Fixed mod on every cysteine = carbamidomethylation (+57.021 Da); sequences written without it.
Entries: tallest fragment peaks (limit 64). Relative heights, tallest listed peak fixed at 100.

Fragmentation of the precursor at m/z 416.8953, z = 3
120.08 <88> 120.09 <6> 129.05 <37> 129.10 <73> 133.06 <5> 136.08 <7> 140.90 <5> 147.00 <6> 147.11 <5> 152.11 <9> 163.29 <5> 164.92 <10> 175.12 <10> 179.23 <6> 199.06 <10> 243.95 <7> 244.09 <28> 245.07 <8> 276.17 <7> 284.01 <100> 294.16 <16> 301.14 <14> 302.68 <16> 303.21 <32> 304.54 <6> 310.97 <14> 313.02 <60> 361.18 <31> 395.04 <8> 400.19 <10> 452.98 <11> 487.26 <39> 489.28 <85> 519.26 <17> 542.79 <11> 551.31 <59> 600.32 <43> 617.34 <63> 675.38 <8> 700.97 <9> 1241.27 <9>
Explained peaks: 120.08 -> F immonium | 129.10 -> y1-H2O | 147.11 -> y1 | 152.11 -> y2^2+ | 244.09 -> internal DQ | 276.17 -> b2 | 303.21 -> y2 | 487.26 -> y8^2+ | 489.28 -> y4 | 519.26 -> b4 | 542.79 -> y9-NH3^2+ | 551.31 -> y9^2+ | 600.32 -> y5-NH3 | 617.34 -> y5
Potential peptides:
#1 FKDQLQADRK - very high
Formula: C54H89N17O17; Theoretical neutral mass: 1247.6622 Da; Explained intensity: 56%; Backbone bonds with an ion: 7 of 9; Organism: Homo sapiens; Neutral mass: 1247.664 Da; Order not shown by the fragments: D3-Q4, A7-D8

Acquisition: Sample organism: Homo sapiens. The protease used was trypsin. Fragmentation = HCD.